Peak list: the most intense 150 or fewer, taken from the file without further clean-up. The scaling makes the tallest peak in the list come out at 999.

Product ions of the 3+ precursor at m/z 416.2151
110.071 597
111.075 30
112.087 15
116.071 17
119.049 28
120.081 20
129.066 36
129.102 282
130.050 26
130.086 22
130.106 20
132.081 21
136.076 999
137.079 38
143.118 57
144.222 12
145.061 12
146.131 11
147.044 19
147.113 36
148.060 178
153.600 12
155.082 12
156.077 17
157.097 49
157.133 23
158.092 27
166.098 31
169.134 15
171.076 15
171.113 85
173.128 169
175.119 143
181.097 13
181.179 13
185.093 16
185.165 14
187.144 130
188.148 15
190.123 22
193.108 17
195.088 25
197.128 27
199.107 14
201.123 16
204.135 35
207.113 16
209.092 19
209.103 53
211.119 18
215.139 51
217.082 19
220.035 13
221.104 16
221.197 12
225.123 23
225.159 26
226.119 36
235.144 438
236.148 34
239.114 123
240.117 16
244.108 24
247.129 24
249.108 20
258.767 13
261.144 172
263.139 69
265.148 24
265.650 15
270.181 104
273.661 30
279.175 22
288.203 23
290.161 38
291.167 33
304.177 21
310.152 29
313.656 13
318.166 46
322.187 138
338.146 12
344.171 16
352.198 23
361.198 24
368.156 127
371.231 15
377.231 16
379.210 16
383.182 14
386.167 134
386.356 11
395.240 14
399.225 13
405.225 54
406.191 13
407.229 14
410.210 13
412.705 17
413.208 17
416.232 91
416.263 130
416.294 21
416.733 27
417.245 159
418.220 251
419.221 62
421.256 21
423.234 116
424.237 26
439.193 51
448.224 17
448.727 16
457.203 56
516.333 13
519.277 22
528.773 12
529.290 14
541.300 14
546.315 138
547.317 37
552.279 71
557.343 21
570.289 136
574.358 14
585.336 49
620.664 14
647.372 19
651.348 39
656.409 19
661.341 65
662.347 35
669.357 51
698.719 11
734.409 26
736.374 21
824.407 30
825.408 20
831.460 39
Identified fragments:
175.119 → y1
361.198 → y2
418.220 → y3
546.315 → y4
273.661 → y4++
661.341 → y5
824.407 → y6
412.705 → y6++
448.224 → y7++
239.114 → b2
352.198 → b3
423.234 → b4
158.092 → y1-NH3
344.171 → y2-NH3
529.290 → y4-NH3
265.148 → y4-NH3++
221.104 → b2-H2O
405.225 → b4-H2O
211.119 → a2
395.240 → a4
410.210 → precursor-H2O+++
187.144 → internal TL-CO
197.128 → internal TL-H2O
215.139 → internal TL
244.108 → internal GW
110.071 → imm. H
112.087 → imm. R-NH3
136.076 → imm. Y
111.075 → imm. H M+1
137.079 → imm. Y M+1
188.148 → internal TL-CO M+1
240.117 → b2 M+1
265.650 → y4-NH3++ M+1
413.208 → y6++ M+1
419.221 → y3 M+1
424.237 → b4 M+1
448.727 → y7++ M+1
547.317 → y4 M+1
662.347 → y5 M+1
825.408 → y6 M+1
Candidate: HTLAYDKGWR, probability 0.99
PTMs: none; Molecular formula: C57H83N17O15; Calculated mass: 1245.6255 Da; Error: -1.6 ppm; Share of listed intensity explained: 43%; Cleavages seen: 8 of 9; Protein: Pre-mRNA-processing-splicing factor 8 (PRPF8, Q6P2Q9); Position in protein: 1428-1437; Organism: Homo sapiens

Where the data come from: The sample analysed here came from Homo sapiens. The study characterises N-glycans occupying variable domain glycosylation sites of B cell receptors from patient-derived follicular lymphoma tumours, with chronic lymphocytic leukemia B cell clones as comparators. Immunoglobulins (IgG and IgM BCRs) were separated on gels and bands were digested and analysed by glycopeptide LC-MS; molecular dynamics relates glycan processing to site accessibility. Experimental condition: material: B cell receptor immunoglobulin (gel band); isotype: IgM. The proteins had been digested by trypsin. Run on Orbitrap Exploris 480.